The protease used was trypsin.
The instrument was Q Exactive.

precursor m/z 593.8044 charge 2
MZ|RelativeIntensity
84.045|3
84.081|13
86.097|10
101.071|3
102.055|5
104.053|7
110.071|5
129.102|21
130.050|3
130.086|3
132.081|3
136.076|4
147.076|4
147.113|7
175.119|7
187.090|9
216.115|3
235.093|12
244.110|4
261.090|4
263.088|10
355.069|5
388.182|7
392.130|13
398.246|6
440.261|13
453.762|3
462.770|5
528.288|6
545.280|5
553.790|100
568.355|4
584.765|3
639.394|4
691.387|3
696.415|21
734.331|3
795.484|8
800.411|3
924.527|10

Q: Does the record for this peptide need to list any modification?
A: None.

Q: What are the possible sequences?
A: MMEVGAKPAPR - high

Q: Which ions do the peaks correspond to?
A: y7 (696.415), y4 (440.261), imm. K-NH3 (84.081), b3 (392.130), a2 (235.093), b2 (263.088), y9 (924.527), y8 (795.484), y1 (175.119), imm. M (104.053), y8++ (398.246), y10++ (528.288), y9++ (462.770), imm. E (102.055), y5 (568.355), y6 (639.394), imm. E-H2O (84.045), y9-H2O++ (453.762)

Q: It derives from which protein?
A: 5-aminolevulinate synthase, non-specific, mitochondrial (ALAS1, P13196, Homo sapiens), residues 36 to 46 (shared; other genes: 1).